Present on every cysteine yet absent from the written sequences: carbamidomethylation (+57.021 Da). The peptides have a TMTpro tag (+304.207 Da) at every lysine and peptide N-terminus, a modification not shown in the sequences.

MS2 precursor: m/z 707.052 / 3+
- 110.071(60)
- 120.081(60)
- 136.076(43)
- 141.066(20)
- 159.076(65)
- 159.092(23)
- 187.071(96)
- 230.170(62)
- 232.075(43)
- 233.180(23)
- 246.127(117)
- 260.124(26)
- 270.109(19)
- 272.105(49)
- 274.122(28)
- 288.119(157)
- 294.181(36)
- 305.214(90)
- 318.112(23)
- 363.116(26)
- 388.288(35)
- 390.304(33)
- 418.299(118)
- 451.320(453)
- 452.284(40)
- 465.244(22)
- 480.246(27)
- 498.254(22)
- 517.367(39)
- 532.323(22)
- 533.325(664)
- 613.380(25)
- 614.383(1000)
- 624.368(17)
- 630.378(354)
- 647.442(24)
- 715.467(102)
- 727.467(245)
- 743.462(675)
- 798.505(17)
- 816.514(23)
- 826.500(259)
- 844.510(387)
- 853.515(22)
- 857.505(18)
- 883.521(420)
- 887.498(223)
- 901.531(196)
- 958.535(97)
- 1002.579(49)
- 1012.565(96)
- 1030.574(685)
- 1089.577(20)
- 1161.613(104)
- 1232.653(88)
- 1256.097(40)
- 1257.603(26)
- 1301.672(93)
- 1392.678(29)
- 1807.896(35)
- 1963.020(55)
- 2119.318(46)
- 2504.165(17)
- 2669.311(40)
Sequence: LDPLTGEMACIYK [99%]
PTMs: only the fixed ones
Elemental formula: C82[13C]14H157N17[15N]4O27S2
Calculated monoisotopic mass: 2118.1350 Da
Intensity explained: 88%
Bond coverage: 12 of 12
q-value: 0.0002
From protein: Oxysterol-binding protein (Osbp2, D3ZHG4)
Residues: 916-928
Taxon: Rattus norvegicus
Measured neutral mass: 2118.134 Da
Order taken from the database: none
Explained peaks: 451.320 [y1] | 614.383 [y2] | 727.467 [y3] | 887.498 [y4] | 958.535 [y5] | 1089.577 [y6] | 418.299 [b1] | 533.325 [b2] | 630.378 [b3] | 743.462 [b4] | 844.510 [b5] | 901.531 [b6] | 1030.574 [b7] | 1161.613 [b8] | 1232.653 [b9] | 1392.678 [b10] | 826.500 [b5-H2O] | 883.521 [b6-H2O] | 1012.565 [b7-H2O] | 390.304 [a1] | 715.467 [a4] | 816.514 [a5] | 1002.579 [a7] | 141.066 [int TG-H2O] | 159.076 [int TG] | 187.071 [int GE] | 232.075 [int AC] | 246.127 [int CI-CO] | 270.109 [int TGE-H2O] | 274.122 [int CI] | 288.119 [int TGE] | 318.112 [int GEM] | 363.116 [int MAC] | 498.254 [int PLTGE] | 136.076 [imm Y] | 305.214 [intact tag]

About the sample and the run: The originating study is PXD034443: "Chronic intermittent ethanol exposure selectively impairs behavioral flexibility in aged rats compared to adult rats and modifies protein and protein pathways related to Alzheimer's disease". Sample: Rattus norvegicus. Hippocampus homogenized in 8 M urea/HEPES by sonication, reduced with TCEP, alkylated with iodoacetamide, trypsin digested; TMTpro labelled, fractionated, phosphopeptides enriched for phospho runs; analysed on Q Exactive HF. The sample: material: hippocampus; time: young adult (8 weeks old at start); tmt mix: ethanol gavage and water gavage rats; fraction: 6. The protein sample was treated with trypsin for digestion. Instrument for these spectra: Q Exactive HF.